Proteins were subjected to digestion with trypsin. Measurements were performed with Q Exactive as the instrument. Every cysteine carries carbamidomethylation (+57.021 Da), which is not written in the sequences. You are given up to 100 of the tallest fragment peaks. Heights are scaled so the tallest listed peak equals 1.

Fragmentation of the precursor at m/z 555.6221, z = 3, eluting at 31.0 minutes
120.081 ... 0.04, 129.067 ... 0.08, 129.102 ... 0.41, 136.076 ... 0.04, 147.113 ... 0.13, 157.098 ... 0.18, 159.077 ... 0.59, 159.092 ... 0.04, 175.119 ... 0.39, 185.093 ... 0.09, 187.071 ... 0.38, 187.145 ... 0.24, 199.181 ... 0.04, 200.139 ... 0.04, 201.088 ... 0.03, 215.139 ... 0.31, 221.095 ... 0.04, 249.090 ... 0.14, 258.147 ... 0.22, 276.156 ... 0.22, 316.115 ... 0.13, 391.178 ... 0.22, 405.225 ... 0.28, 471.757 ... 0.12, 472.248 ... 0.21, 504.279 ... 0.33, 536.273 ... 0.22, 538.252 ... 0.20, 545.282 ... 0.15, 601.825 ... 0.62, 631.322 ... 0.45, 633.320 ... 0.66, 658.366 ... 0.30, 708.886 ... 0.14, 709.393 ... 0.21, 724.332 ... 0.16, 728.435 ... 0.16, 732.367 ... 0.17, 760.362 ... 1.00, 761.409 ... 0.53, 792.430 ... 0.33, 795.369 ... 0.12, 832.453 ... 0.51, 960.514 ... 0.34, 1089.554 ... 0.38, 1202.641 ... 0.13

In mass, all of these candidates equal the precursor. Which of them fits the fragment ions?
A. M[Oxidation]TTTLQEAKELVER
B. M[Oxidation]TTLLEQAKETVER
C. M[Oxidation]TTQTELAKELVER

Best fit: B
Counting the matched b and y ions gives 4 for A, 13 for B and 4 for C.

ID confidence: very high
Peaks accounted for:
y5 633.32
y10^2 601.83
y6 761.41
y7 832.45
y1 175.12
y9 1089.55
y8 960.51
y4 504.28
internal-TL 215.14
y11^2 658.37
internal-TL-28 187.15
internal-KE 258.15
y9-18^2 536.27
y8-17^2 472.25
y12^2 iso1 709.39
y9^2 545.28
b2 249.09
y12^2 708.89
y10 1202.64
y8-18^2 471.76
b2-64 185.09
a2 221.10
internal-AK 200.14